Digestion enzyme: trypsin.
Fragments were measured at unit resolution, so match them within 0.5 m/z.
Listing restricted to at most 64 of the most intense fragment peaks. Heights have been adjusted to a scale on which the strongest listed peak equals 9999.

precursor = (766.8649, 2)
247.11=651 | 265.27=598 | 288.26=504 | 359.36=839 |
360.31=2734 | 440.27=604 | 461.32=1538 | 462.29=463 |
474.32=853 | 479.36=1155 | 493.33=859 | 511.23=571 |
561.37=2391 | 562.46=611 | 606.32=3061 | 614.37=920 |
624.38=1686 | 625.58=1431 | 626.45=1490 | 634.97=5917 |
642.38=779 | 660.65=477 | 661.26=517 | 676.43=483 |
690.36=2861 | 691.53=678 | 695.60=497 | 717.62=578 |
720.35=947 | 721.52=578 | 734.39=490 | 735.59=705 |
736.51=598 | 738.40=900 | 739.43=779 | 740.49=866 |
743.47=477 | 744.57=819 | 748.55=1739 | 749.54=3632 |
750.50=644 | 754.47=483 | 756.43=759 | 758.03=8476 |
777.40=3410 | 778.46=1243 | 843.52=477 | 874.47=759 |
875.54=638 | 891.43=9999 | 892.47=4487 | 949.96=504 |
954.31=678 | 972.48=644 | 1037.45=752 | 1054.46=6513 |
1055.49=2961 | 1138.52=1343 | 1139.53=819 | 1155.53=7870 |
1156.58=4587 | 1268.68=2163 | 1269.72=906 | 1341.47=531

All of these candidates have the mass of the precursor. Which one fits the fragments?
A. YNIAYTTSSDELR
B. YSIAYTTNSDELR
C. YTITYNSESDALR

(C)
The counts of b and y ions that match are 3 for A, 1 for B and 17 for C.

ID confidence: 99%
Marked peaks: 891.43 (y8), 758.03 (p-H2O^2), 1155.53 (y10), 1054.46 (y9), 634.97 (y11^2), 1156.58 (y10 isotope), 892.47 (y8 isotope), 777.40 (y7), 1055.49 (y9 isotope), 690.36 (y6), 360.31 (b3-H2O), 561.37 (y5), 1268.68 (y11), 624.38 (b5-H2O), 461.32 (b4-H2O), 1138.52 (y10-NH3), 778.46 (y7 isotope), 479.36 (b4), 614.37 (a5), 1269.72 (y11 isotope), 738.40 (b6-H2O), 474.32 (y4), 359.36 (y3), 1139.53 (y10-NH3 isotope), 642.38 (b5), 756.43 (b6), 874.47 (y8-NH3), 1037.45 (y9-NH3), 691.53 (y6 isotope), 247.11 (b2-H2O), 972.48 (b8), 562.46 (y5 isotope), 265.27 (b2), 288.26 (y2), 676.43 (y12-H2O^2), 843.52 (b7), 462.29 (b4-H2O isotope)